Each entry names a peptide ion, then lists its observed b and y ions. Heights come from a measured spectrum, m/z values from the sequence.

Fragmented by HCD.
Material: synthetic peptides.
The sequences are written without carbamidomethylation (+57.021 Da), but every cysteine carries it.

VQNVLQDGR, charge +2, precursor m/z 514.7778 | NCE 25
[228.134,45] b2
[232.140,9] y2
[342.177,19] b3
[347.167,7] y3
[401.214,1] y7²⁺
[441.246,11] b4
[465.244,14] y8²⁺
[475.226,16] y4
[554.330,3] b5
[588.310,47] y5
[687.378,15] y6
[797.415,1] b7
[801.421,100] y7
[929.480,2] y8

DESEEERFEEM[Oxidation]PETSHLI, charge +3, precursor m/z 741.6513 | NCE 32
[132.102,5] y1
[245.077,100] b2
[245.186,13] y2
[332.109,15] b3
[382.245,25] y3
[398.714,28] y7²⁺
[461.151,4] b4
[469.277,10] y4
[472.231,4] y8²⁺
[570.325,19] y5
[576.228,3] b9²⁺
[640.749,2] b10²⁺
[752.859,4] y12²⁺
[796.420,69] y7
[817.380,8] y13²⁺
[875.338,8] b7
[881.901,9] y14²⁺
[943.455,5] y8
[946.423,5] y15²⁺
[989.939,19] y16²⁺
[1022.406,3] b8
[1151.449,9] b9
[1280.491,9] b10

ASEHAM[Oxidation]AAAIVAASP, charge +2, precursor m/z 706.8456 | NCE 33
[116.071,57] y1
[159.076,7] b2
[203.103,62] y2
[274.140,3] y3
[345.177,1] y4
[393.166,10] b8²⁺
[425.178,4] b4
[428.685,41] b9²⁺
[444.245,2] y5
[485.227,81] b10²⁺
[496.215,7] b5
[534.761,74] b11²⁺
[563.290,1] y12²⁺
[570.279,20] b12²⁺
[643.250,8] b6
[714.288,11] b7
[770.441,2] y9
[785.325,22] b8
[856.362,92] b9
[969.446,100] b10
[1068.514,25] b11
[1139.551,14] b12
[1210.589,6] b13
[1297.620,3] b14